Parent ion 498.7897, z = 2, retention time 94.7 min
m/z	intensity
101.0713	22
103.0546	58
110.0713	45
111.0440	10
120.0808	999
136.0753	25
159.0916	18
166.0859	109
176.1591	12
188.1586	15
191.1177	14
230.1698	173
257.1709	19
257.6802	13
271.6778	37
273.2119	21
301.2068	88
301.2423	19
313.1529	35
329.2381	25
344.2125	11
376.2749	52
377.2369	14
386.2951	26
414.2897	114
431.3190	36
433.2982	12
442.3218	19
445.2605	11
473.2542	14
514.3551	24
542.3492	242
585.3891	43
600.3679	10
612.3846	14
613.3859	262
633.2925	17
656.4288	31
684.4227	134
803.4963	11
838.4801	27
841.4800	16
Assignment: [TMT6plex]-AIQAAFF
Confidence in the match: 0.98
Not ruled out: nothing close
Modifications: a TMT 6/10/11-plex tag on the N-terminus; Monoisotopic mass: 995.5643 Da; Intensity explained: 80%; Backbone bonds with an ion: 6 of 6; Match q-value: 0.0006; Observed mass: 995.565 Da; Cleavage: one end was not made by the enzyme; Stretches of unproven order: none
Peak annotations:
- Imm-F, 120.08
- b(4), 613.39
- b(3), 542.35
- cleaved tag, 230.17
- b(5), 684.42
- b(2), 414.29
- y(1), 166.09
- b(1), 301.21
- a(4), 585.39
- y(2), 313.15
- a(5), 656.43
- a(2), 386.30
- a(3), 514.36
- Imm-Q, 101.07
- a(1), 273.21

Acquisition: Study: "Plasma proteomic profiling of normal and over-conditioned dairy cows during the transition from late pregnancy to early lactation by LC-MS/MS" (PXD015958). Organism of origin: Bos taurus. Sample details: strain: Holstein; material: blood plasma. The proteins were cleaved with trypsin. The experiment used Q Exactive Plus as its mass spectrometer.